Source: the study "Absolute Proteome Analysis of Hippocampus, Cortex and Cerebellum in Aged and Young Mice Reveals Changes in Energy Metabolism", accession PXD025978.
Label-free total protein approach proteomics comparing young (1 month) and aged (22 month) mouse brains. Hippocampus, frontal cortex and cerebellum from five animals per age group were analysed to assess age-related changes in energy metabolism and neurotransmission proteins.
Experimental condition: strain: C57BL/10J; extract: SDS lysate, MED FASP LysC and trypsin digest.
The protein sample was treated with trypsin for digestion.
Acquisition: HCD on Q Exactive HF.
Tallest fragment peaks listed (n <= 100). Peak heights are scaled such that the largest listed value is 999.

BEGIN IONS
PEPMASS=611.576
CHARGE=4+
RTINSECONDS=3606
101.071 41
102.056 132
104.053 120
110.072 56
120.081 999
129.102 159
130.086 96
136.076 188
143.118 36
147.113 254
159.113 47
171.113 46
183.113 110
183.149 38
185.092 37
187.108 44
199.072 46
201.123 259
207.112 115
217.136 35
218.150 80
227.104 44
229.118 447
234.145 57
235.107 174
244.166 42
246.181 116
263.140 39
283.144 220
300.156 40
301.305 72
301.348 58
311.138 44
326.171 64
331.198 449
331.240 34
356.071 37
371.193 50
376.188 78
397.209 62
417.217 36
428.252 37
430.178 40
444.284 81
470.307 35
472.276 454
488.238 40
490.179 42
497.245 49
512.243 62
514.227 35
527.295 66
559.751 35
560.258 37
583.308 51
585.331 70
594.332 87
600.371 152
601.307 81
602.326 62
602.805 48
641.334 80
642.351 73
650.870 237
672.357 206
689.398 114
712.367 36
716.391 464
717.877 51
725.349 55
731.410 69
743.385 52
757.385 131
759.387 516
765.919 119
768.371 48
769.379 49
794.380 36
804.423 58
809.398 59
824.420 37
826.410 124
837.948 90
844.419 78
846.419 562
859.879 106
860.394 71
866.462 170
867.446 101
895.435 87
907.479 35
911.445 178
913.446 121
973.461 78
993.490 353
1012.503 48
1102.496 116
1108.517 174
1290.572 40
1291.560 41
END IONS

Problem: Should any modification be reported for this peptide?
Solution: Yes. Modification(s): deamidation on N16.

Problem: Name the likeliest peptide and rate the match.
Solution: ERIQNAGGSVMIQRVN(deam)GSLAVSR
Posterior probability: 98%

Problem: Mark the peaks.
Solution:
mz,ion
101.071,Imm-Q
102.056,a1
104.053,Imm-M
527.295,b4
585.331,y11-H2O++
594.332,y11++
641.334,b5
642.351,y12-NH3++
650.870,y12++
672.357,y7-NH3
689.398,y7
712.367,b6
716.391,y13++
765.919,y14++
804.423,y8
809.398,b8-NH3
826.410,b8
837.948,y16++
866.462,y17++
895.435,b9-H2O
913.446,b9
1012.503,b10

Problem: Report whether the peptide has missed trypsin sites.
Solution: 2, on the C-terminal side of R2 and R14.

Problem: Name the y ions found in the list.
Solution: y7, y8, y11, y12, y13, y14, y16 and y17.

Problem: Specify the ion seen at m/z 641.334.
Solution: m/z 641.334, ion b5, the first 5 residues (ERIQN), charge 1+.

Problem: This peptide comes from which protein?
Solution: Protein phosphatase 1A (Ppm1a, P49443), residues 173 to 195 (other genes whose proteins hold it: 1).